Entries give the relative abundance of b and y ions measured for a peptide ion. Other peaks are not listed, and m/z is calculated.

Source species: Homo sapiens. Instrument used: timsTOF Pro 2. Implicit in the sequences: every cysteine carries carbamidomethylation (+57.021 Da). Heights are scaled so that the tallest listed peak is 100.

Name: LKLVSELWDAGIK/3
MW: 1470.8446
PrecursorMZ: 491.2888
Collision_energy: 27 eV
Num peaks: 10
355.270 21 b3
388.255 60 y4
401.727 30 y7^2
454.339 10 b4
503.282 100 y5
541.371 52 b5
670.413 9 b6
689.362 40 y6
783.497 47 b7
802.446 10 y7

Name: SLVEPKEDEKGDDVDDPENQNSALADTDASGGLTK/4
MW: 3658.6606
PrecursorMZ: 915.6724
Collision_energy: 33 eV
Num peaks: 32
361.245 44 y3
418.266 26 y4
429.234 32 b4
475.287 35 y5
518.251 7 y11^2
562.320 27 y6
574.793 39 y12^2
606.809 28 b11^2
610.312 44 y13^2
633.357 40 y7
653.828 38 y14^2
721.836 18 b13^2
748.384 43 y8
771.370 23 b14^2
828.884 57 b15^2
849.431 41 y9
886.397 43 b16^2
964.458 50 y10
999.445 7 b18^2
1027.494 10 b9
1035.495 100 y11
1056.466 42 b19^2
1120.495 41 b20^2
1148.579 39 y12
1177.517 17 b21^2
1219.616 42 y13
1221.033 30 b22^2
1256.552 56 b23^2
1306.649 31 y14
1313.094 7 b24^2
1420.691 7 y15
1650.219 36 b32^2

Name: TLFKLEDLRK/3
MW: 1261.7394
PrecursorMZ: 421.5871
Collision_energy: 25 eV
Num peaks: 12
387.229 21 y6^2
416.298 94 y3
451.277 44 y7^2
490.302 10 b4
524.811 36 y8^2
531.325 17 y4
581.353 33 y9^2
603.386 43 b5
660.367 56 y5
773.452 100 y6
901.547 29 y7
1048.615 16 y8

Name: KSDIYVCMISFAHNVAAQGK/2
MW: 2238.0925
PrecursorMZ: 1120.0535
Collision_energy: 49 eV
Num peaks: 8
332.193 32 y3
444.245 100 b4
607.309 13 b5
1042.543 15 y10
1110.532 37 b9
1129.575 54 y11
1415.670 33 b12
1533.730 45 y14

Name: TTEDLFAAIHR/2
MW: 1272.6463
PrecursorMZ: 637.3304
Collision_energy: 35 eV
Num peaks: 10
312.178 59 y2
425.262 35 y3
447.172 49 b4
496.299 45 y4
567.336 87 y5
707.325 17 b6
714.405 100 y6
827.489 30 y7
942.516 59 y8
1071.558 52 y9

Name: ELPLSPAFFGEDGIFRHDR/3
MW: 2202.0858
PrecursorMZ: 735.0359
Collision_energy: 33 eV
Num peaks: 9
340.187 56 b3
453.271 60 b4
601.289 63 y10^2
674.823 37 y11^2
748.357 48 y12^2
832.402 32 y14^2
875.918 100 y15^2
932.460 52 y16^2
980.987 45 y17^2

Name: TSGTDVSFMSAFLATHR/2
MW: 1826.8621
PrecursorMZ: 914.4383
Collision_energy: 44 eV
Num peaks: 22
312.178 34 y2
347.156 32 b4
413.226 100 y3
462.183 42 b5
484.263 64 y4
561.251 38 b6
597.347 47 y5
648.284 25 b7
744.415 39 y6
795.352 10 b8
815.452 55 y7
902.484 11 y8
926.392 38 b9
1013.424 11 b10
1033.525 81 y9
1084.462 32 b11
1180.593 66 y10
1231.530 10 b12
1267.625 53 y11
1366.694 39 y12
1481.721 12 y13
1653.758 22 b16